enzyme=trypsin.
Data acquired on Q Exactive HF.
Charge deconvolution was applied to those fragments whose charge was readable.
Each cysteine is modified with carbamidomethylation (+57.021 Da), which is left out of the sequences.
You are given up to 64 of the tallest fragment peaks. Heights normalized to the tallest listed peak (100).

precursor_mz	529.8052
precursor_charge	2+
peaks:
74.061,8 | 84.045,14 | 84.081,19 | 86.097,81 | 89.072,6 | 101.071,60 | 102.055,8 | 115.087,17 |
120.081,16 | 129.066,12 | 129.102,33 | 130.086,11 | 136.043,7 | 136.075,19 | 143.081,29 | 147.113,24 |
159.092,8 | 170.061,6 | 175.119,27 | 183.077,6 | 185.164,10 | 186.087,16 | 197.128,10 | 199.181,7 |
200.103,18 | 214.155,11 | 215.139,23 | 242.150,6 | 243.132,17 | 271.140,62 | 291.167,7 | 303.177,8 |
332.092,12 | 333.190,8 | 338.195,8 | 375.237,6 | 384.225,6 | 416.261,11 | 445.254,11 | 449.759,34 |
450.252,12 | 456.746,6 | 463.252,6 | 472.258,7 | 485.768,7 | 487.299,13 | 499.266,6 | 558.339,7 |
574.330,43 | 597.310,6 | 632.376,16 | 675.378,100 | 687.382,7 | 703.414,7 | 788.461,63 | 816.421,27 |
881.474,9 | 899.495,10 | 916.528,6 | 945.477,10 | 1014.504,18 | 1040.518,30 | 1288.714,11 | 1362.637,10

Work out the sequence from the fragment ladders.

The precursor sits at m/z 529.8052 with charge 2+, so the neutral mass is 1057.596 Da.

y series, read from the C-terminus, starting from water plus a proton (19.018):
y1 175.119: +156.101 = R
y2 303.177: +128.058 = Q
y3 416.261: +113.084 = L/I
y4 487.299: +71.038 = A
y5 574.330: +87.031 = S
y6 675.378: +101.048 = T
y7 788.461: +113.083 = L/I
y8 916.528: +128.067 = Q
Delta (MH+ - last y): 142.08 = maybe A + A

b-ion ladder, read starting at the N-terminus, from a single proton (1.007):
b2 143.081: +142.074 = maybe A + A
b3 271.140: +128.059 = Q
b4 384.225: +113.085 = L/I

From these steps alone: {142.074}QLTSALQR. Mass does not tell L from I, so L stands for either.

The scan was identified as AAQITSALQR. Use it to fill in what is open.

142.074: AA, 142.074 by calculation
Calculated mass 1057.588 Da; observed 1057.596 Da.

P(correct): 0.99
Marked peaks: [(74.061, "T immonium"), (84.045, "Q-NH3 immonium"), (86.097, "L/I immonium"), (101.071, "Q immonium"), (115.087, "a2"), (143.081, "b2"), (175.119, "y1"), (197.128, "int. IT-H2O"), (200.103, "int. AQ"), (214.155, "int. QI-CO"), (215.139, "int. IT"), (242.150, "int. QI"), (271.140, "b3"), (303.177, "y2"), (338.195, "y6²⁺"), (384.225, "b4"), (416.261, "y3"), (449.759, "y8-H2O²⁺"), (450.252, "y8-NH3²⁺"), (485.768, "y9-NH3²⁺"), (487.299, "y4"), (574.330, "y5"), (675.378, "y6"), (788.461, "y7"), (899.495, "y8-NH3"), (916.528, "y8")]